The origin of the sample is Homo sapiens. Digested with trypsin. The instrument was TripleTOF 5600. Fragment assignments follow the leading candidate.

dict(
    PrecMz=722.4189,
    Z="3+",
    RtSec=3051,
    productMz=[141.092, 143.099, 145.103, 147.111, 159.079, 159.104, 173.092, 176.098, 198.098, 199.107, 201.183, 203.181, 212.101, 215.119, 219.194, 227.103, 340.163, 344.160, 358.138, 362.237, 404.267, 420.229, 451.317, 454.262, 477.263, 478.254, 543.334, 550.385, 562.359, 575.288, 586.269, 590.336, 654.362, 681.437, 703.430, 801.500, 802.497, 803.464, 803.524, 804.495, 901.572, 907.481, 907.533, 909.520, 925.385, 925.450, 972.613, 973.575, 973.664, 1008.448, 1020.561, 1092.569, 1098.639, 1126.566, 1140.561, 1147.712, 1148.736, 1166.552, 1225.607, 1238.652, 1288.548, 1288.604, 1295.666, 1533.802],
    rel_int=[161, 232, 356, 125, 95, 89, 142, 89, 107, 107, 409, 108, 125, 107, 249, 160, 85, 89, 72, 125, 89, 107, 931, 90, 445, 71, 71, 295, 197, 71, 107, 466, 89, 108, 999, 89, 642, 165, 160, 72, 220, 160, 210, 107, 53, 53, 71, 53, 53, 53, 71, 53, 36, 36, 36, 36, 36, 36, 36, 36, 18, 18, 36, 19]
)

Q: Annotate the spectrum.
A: {"451.317": "y1 +K(+304.21)", "550.385": "y2 +V", "681.437": "y3 +M", "907.533": "y5 +PE", "454.262": "y5^2", "362.237": "b1 +(+304.21)-G", "477.263": "b2 +D", "590.336": "b3 +I", "703.430": "b4 +L", "802.497": "b5 +V", "901.572": "b6 +V", "972.613": "b7 +A", "562.359": "a3", "173.092": "int AT", "199.107": "int PE-CO", "227.103": "int PE"}

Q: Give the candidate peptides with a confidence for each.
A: (+304.21)-GDILVVATGQPEMVK(+304.21) (99%)

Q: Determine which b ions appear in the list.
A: b1, b2, b3, b4, b5, b6 and b7.

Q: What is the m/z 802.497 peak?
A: That's b5 at m/z 802.497, in other words the first 5 residues (GDILV), charge 1+.

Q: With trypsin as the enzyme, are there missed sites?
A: None present.

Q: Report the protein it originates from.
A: C-1-tetrahydrofolate synthase, cytoplasmic (MTHFD1, P11586), residues 209 to 223.